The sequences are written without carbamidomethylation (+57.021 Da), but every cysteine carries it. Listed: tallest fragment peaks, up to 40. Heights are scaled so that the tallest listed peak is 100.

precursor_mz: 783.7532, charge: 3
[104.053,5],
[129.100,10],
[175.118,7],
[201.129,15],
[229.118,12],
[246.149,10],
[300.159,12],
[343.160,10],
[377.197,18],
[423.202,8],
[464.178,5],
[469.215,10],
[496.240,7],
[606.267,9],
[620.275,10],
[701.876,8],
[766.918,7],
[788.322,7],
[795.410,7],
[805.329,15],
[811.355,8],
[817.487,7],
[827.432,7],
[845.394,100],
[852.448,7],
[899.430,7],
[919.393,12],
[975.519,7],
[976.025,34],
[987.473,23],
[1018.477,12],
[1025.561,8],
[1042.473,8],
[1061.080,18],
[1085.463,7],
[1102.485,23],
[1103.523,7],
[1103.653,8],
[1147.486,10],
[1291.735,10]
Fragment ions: y_1 +R (175.118) | y_9 (1103.653) | y_11 +TS (1291.735) | y_17++ (976.025) | y_18++ +V (1025.561) | y_19++ +A (1061.080) | b_2 +EV (229.118) | b_3 +A (300.159) | b_16++ (852.448) | y_12-NH3++ (701.876) | a_2 (201.129)
Potential peptides:
  EVAVSTETLQTSKSEITELKR - 90%
PTMs: none; Molecular formula: C99H173N27O38; Theoretical neutral mass: 2348.2435 Da; Cleavages seen: 7 of 20; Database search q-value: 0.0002; Observed mass: 2348.238 Da; Order taken from the database: E1-V2, S5-Q10, T11-S12, K13-I16, T17-K20

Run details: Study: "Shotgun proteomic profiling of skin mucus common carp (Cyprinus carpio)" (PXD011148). This one is from Cyprinus carpio. Conditions of this sample: material: skin mucus; treatment: non-exposed control; group: non-exposed control. Peptides were generated by digestion with trypsin. Instrument | TripleTOF 5600.